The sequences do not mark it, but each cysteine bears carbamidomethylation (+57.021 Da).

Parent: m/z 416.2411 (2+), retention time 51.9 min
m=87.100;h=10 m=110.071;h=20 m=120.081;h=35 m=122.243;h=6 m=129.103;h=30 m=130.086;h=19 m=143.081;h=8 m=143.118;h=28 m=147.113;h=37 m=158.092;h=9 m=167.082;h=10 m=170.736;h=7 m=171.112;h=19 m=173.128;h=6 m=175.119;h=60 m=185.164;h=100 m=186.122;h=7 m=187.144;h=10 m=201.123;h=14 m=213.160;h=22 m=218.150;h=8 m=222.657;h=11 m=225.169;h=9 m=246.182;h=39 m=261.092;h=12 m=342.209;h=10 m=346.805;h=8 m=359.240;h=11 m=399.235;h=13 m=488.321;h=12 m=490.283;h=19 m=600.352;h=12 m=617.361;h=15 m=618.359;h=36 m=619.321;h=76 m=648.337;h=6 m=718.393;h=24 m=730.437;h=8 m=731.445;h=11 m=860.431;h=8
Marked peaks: y1 at 175.119; y3 at 359.240; y4 at 490.283; y5 at 619.321; y6 at 718.393; b2 at 213.160; y1-NH3 at 158.092; a2 at 185.164; int EM at 261.092
Peptide matches:
#1 LVEMLAR	very strong
Calculated mass: 830.4684 Da; Error: -0.9 ppm; Intensity explained: 41%; Bonds covered: 5 of 6; From protein: GTP 3',8-cyclase (moaA, Q1LKK8); Taxon: Cupriavidus metallidurans; Observed mass: 830.468 Da

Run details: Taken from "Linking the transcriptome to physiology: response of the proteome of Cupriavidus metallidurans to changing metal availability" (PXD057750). This one is from Cupriavidus metallidurans CH34. The sample: medium: Tris-buffered mineral salt medium with sodium gluconate. The enzyme used for digestion was trypsin. Setup: Orbitrap Exploris 480, HCD.